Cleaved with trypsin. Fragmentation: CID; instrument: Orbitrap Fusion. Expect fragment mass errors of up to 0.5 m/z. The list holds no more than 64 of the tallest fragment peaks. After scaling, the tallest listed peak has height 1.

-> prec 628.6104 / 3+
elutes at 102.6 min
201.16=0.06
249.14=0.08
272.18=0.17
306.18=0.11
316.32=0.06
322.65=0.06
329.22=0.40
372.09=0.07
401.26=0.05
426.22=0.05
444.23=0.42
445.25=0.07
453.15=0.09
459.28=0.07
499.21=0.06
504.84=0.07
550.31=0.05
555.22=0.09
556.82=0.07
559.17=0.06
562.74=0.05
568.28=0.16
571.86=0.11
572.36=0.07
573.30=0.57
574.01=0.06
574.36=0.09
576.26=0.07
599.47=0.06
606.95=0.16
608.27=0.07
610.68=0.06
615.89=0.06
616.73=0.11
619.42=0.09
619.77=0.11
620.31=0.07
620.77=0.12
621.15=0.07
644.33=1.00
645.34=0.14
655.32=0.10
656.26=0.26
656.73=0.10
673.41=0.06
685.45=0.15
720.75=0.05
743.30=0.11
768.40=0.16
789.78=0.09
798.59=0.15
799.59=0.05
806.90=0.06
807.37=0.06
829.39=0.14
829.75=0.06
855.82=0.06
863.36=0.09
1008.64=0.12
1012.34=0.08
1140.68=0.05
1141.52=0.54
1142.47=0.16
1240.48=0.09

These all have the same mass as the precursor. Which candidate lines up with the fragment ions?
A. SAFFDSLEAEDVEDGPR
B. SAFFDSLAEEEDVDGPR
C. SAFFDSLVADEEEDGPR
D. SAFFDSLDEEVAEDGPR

It's D: SAFFDSLDEEVAEDGPR.

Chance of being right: 0.99
Peaks accounted for: 644.33: y6, 573.30: y5, 1141.52: b10, 444.23: y4, 329.22: y3, 656.26: b12++, 272.18: y2, 568.28: b5, 768.40: b7, 1142.47: b10 M+1, 645.34: y6 M+1, 620.77: b11++, 743.30: y7, 306.18: b3, 655.32: b6, 453.15: b4, 863.36: y15++, 555.22: y5-H2O, 1240.48: b11, 789.78: y14++, 1012.34: b9, 445.25: y4 M+1, 322.65: y6++, 806.90: b15++, 426.22: y4-H2O, 720.75: b13++